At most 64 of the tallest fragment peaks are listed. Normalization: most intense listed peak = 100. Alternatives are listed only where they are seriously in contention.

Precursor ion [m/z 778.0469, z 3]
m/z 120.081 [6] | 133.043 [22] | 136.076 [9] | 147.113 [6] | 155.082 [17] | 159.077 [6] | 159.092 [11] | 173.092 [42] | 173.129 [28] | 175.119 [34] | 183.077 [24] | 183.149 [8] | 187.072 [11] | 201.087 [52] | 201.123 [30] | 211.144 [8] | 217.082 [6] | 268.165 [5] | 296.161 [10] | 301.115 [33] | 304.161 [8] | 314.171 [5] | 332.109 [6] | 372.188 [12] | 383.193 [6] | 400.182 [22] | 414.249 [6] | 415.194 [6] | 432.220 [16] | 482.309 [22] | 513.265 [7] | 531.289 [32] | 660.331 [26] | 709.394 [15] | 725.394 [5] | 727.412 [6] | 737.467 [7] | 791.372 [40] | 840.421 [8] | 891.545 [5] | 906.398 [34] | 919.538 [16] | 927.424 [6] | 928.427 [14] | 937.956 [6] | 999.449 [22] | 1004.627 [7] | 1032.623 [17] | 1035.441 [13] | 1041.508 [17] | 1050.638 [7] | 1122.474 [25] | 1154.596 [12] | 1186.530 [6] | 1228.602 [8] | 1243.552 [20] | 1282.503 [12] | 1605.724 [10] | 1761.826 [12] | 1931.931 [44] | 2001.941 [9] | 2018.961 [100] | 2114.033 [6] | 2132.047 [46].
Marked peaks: 175.119: y1; 304.161: y2; 432.220: y3; 531.289: y4; 660.331: y5; 791.372: y6; 906.398: y7; 1035.441: y8; 1122.474: y9; 1282.503: y10; 1605.724: y13; 1761.826: y14; 937.956: y15++; 1931.931: y16; 2018.961: y17; 2132.047: y18; 201.087: b2; 314.171: b3; 727.412: b7; 1050.638: b10; 415.194: y3-NH3; 2001.941: y17-NH3; 2114.033: y18-H2O; 183.077: b2-H2O; 296.161: b3-H2O; 383.193: b4-H2O; 709.394: b7-H2O; 919.538: b9-H2O; 1032.623: b10-H2O; 173.092: a2; 173.129: int. LS-CO; 183.149: int. PL-CO; 201.123: int. LS; 211.144: int. PL; 217.082: int. SE; 332.109: int. SED; 414.249: int. SGLR; 133.043: immonium C(cam)
Peptide call: EALSGLRPLLC[+57.0215]SEDMEVQER [0.99]
Modifications: carbamidomethylation on C11
Formula: C96H162N28O35S2
Precursor mass error: -0.4 ppm
Explained intensity: 72%
Bonds covered: 16 of 19
Observed mass: 2331.119 Da
Residues the ladder does not order: E1-A2, P8-L10

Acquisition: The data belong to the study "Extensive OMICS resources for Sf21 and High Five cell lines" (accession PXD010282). Species in the dataset: Spodoptera frugiperda and Trichoplusia ni. The sample: strain: Sf21; material: cells; extract: tryptic peptides, high pH reversed-phase prefractionated; method: MaxQuant Andromeda peak list, HCD FTMS. The peptides come from proteins digested with trypsin. Note that fragments of known charge are reported as if singly charged.